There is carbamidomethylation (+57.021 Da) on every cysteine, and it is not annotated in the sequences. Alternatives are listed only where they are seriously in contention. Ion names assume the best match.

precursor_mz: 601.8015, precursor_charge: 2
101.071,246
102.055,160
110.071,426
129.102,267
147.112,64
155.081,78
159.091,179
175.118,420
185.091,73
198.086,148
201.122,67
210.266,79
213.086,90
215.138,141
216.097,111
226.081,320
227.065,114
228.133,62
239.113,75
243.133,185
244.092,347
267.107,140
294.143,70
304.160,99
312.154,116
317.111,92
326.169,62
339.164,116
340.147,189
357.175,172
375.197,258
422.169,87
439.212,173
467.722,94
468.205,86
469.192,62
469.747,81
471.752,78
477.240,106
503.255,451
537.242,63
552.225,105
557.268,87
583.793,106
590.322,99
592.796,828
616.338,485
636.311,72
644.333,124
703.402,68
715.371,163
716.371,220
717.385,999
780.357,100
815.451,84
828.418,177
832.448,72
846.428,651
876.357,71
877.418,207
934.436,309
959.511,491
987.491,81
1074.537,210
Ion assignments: 175.118: y1 +R, 304.160: y2 +E, 375.197: y3 +A, 503.255: y4 +Q, 616.338: y5 +L, 717.385: y6 +T, 846.428: y7 +E, 959.511: y8 +L, 1074.537: y9 +D, 244.092: b2 +QD, 357.175: b3 +L, 226.081: b2-18, 227.065: b2-17, 339.164: b3-18, 340.147: b3-17, 468.205: b4-18, 469.192: b4-17, 101.071: a1, 216.097: a2, 592.796: prec-18^2+, 215.138: internal TL, 243.133: internal LE, 102.055: imm. E
Best candidate: QDLETLQAER
Certainty: almost certain, 99%
Lower-ranked matches: none close
Calculated mass: 1201.5939 Da | Precursor error: -4.5 ppm | Explained intensity: 59% | Source protein: Myosin-9-like (LOC116295300, A0A6P8I228) | Precursor neutral mass: 1201.588 Da | Residues the ladder does not order: none

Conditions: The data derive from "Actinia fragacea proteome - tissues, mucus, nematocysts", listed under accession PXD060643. Taxon: Actinia fragacea. Conditions of this sample: extract: SDT buffer protein extract, trypsin digest. enzyme=trypsin. The mass spectrometer used was Q Exactive HF, with HCD as the fragmentation method.